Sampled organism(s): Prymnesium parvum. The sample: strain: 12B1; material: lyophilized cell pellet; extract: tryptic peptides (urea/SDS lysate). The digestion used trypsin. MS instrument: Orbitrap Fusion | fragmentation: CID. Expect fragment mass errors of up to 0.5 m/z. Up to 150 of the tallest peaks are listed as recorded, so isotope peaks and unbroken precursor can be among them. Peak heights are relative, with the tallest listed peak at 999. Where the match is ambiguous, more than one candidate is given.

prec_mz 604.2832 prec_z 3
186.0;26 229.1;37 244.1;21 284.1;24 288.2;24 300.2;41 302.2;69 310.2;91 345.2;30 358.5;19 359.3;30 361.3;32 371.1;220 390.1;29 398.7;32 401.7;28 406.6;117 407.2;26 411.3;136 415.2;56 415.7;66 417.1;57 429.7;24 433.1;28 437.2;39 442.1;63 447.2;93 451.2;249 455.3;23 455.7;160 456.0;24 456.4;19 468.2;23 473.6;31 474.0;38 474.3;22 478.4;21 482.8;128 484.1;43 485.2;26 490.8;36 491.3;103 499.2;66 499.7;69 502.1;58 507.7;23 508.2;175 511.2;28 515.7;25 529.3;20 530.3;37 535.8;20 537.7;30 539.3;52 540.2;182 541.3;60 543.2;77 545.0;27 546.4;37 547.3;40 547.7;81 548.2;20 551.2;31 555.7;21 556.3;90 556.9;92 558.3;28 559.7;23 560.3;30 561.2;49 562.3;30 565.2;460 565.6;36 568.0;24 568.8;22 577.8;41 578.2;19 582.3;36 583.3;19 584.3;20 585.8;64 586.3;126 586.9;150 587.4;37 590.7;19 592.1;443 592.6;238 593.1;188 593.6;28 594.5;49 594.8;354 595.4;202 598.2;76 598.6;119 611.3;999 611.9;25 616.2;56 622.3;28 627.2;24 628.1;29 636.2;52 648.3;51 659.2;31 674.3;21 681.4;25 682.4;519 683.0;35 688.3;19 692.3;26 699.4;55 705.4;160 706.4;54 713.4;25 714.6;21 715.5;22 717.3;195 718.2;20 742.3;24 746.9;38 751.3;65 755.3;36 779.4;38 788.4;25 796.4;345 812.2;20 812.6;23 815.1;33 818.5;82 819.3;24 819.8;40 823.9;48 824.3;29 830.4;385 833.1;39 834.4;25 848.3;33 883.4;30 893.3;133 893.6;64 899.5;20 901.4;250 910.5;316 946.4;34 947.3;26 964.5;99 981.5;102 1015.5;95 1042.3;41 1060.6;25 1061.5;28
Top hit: DGEDKATIANNAAETYK
How sure: 99%
Not ruled out: n/a
Modifications: none
Theoretical neutral mass: 1809.8381 Da
Backbone bonds with an ion: 12 of 16
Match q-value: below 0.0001
From protein: 14-3-3 domain-containing protein (AB1Y20_020595, A0AB34JYH1)
Position in protein: 168-184
Measured neutral mass: 1809.828 Da
Ions assigned: {"302.2": "b3", "310.2": "y2", "411.3": "y3", "417.1": "b4", "447.2": "y8-NH3++ or y8-H2O++", "451.2": "b9++", "455.7": "y8++", "491.3": "y9++", "508.2": "b10++", "540.2": "y4", "541.3": "y4 iso1", "556.3": "b11-H2O++", "565.2": "b11++", "592.1": "b12-H2O++", "611.3": "y5", "616.2": "b6", "682.4": "y6", "717.3": "b7", "718.2": "b7 iso1", "796.4": "y7", "830.4": "b8", "901.4": "b9", "910.5": "y8", "964.5": "y9-NH3", "981.5": "y9", "1015.5": "b10"}